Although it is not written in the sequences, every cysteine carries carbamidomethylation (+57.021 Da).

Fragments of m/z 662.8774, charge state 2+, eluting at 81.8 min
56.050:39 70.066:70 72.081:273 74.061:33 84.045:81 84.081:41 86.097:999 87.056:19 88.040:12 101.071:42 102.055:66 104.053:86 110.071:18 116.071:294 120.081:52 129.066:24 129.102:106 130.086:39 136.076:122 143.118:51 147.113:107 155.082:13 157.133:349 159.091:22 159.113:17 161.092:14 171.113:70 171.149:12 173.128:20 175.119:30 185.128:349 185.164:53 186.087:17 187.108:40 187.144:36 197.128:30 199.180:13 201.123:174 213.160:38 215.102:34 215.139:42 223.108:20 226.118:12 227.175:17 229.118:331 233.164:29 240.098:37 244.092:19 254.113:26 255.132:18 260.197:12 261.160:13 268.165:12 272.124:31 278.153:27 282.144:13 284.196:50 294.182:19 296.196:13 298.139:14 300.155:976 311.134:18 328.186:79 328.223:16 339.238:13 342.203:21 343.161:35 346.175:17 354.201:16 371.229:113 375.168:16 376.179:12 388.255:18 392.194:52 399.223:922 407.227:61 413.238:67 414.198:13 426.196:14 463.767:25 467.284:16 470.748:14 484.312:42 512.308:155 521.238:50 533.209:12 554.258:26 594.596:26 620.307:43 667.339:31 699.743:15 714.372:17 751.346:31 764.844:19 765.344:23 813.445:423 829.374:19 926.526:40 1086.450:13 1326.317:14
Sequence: DLAVIPAEQQLK, 0.99
Elemental formula: C59H101N15O19 | Monoisotopic mass: 1323.7398 Da | Backbone bonds with an ion: 7 of 11 | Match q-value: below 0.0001 | Protein: Cytoplasmic protein (CNAG_05607, J9W473) | Protein's organism: Cryptococcus neoformans | Residues the ladder does not order: D1-L2, P6-Q9
Explained peaks:
70.066	Imm-P
72.081	Imm-V
84.045	Imm-E-H2O
84.081	Imm-K-NH3
86.097	Imm-L/I
88.040	a1
101.071	Imm-Q
102.055	Imm-E
129.102	y1-H2O
130.086	y1-NH3
143.118	internal AV-CO
147.113	y1
157.133	internal LA-CO
171.113	internal AV
185.128	internal LA
185.164	internal VI-CO
201.123	a2
213.160	internal VI
229.118	b2
260.197	y2
282.144	b3-H2O
284.196	internal LAV
298.139	internal PAE
300.155	b3
371.229	y3-NH3
388.255	y3
399.223	b4
407.227	y7(2+)
426.196	internal PAEQ
463.767	y8(2+)
484.312	a5
512.308	b5
554.258	internal PAEQQ
667.339	internal PAEQQL
813.445	y7
926.526	y8

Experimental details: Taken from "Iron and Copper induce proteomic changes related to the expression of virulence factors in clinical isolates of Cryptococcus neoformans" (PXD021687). Sampled organism(s): Cryptococcus neoformans VNI. Proteins were subjected to digestion with trypsin. The mass spectrometer used for acquisition was Q Exactive HF.